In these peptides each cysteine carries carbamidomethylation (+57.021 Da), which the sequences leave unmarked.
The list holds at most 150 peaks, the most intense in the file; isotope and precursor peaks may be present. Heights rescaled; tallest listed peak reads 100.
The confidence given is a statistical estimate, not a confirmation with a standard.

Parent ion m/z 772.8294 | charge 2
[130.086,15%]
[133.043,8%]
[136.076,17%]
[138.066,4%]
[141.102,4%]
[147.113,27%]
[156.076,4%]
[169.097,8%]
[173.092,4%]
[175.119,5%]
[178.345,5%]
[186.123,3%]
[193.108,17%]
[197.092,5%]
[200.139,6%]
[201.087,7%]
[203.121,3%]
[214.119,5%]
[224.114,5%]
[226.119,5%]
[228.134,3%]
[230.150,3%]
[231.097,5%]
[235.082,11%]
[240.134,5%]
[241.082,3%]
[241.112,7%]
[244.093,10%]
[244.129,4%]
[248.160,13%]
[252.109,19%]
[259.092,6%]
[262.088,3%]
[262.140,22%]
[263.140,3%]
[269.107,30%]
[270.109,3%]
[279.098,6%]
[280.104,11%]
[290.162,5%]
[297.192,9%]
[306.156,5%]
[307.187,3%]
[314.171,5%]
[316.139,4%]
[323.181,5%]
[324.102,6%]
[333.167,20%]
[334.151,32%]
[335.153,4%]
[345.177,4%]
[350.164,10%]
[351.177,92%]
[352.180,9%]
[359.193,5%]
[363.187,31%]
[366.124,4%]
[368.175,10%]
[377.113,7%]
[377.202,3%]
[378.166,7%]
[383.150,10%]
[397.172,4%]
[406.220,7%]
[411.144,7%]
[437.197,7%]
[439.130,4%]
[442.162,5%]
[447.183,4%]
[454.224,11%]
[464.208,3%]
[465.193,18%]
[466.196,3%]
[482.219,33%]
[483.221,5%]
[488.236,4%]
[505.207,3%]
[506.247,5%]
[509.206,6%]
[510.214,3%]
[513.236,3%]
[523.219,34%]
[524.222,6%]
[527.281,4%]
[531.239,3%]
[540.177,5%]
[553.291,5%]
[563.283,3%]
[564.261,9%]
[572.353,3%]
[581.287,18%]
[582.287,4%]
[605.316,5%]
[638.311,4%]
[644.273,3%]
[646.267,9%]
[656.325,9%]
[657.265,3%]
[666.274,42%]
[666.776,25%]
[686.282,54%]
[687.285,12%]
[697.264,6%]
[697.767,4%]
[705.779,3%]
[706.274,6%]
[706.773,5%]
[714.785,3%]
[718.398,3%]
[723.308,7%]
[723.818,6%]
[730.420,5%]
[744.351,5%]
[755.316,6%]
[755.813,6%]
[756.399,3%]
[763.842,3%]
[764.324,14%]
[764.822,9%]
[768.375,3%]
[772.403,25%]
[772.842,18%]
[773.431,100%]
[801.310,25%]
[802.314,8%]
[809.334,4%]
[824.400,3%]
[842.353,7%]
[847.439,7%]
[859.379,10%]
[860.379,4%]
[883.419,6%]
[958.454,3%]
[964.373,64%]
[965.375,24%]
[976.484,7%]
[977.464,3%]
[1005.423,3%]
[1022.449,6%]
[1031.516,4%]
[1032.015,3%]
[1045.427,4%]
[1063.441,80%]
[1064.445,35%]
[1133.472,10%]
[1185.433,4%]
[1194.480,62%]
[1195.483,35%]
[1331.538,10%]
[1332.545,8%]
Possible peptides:
1) VNHMVYDYCTDK 99%
Formula: C66H97N17O22S2
Precursor mass error: +0.5 ppm
Explained intensity: 68%
Bonds covered: 10 of 11
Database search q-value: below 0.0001
Observed mass: 1543.644 Da
Order taken from the database: V1-N2
Explained peaks: b3 351.177 | y8 1063.441 | y7 964.373 | y9 1194.480 | y5 686.282 | y10 2+ 666.274 | y8 isotope 1064.445 | y9 isotope 1195.483 | y4 523.219 | b4 482.219 | b3-NH3 334.151 | y3 363.187 | int(HM) 269.107 | y1 147.113 | y6 801.310 | y10 2+ isotope 666.776 | y7 isotope 965.375 | y2 262.140 | b3-H2O 333.167 | int(NH) 252.109 | b4-NH3 465.193 | b5 581.287 | imm Y 136.076 | y1-NH3 130.086 | prec-NH3 2+ 764.324 | y5 isotope 687.285 | a4 454.224 | int(NHM) 383.150 | y10 1331.538 | b7 859.379 | int(HMV) 368.175 | b3 isotope 352.180 | b5-NH3 564.261 | prec-NH3 2+ isotope 764.822 | y6 isotope 802.314 | imm C(cam) 133.043 | y10 isotope 1332.545 | b7-NH3 842.353 | int(HM-CO) 241.112 | int(VYD) 378.166 | int(CTD) 377.113 | int(YC) 324.102 | int(MVYD) 509.206 | b8 1022.449 | y4 isotope 524.222 | int(YD) 279.098 | b4 isotope 483.221 | int(YDY) 442.162 | a3 323.181 | a5 553.291 | b2 214.119 | b2-NH3 197.092 | b6 744.351 | int(DYCT) 540.177 | int(NH-CO) 224.114 | int(DYC) 439.130 | b5 isotope 582.287 | y2-H2O 244.129 | b7 isotope 860.379 | y3-H2O 345.177 | y8-H2O 1045.427 | b3-NH3 isotope 335.153 | y4-H2O 505.207 | y11-NH3 2+ 714.785 | a2 186.123 | b8-NH3 1005.423 | b4-H2O 464.208 | int(MVYD) isotope 510.214 | int(CT) 262.088 | y10-H2O 2+ 657.265 | b4-NH3 isotope 466.196 | int(VY) 263.140 | int(HM) isotope 270.109 | int(HMVY) 531.239

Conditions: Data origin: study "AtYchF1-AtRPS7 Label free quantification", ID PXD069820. organism=Arabidopsis thaliana. Peptides were generated by digestion with trypsin. The measurements used Orbitrap Fusion Lumos as the mass spectrometer and HCD for fragmentation.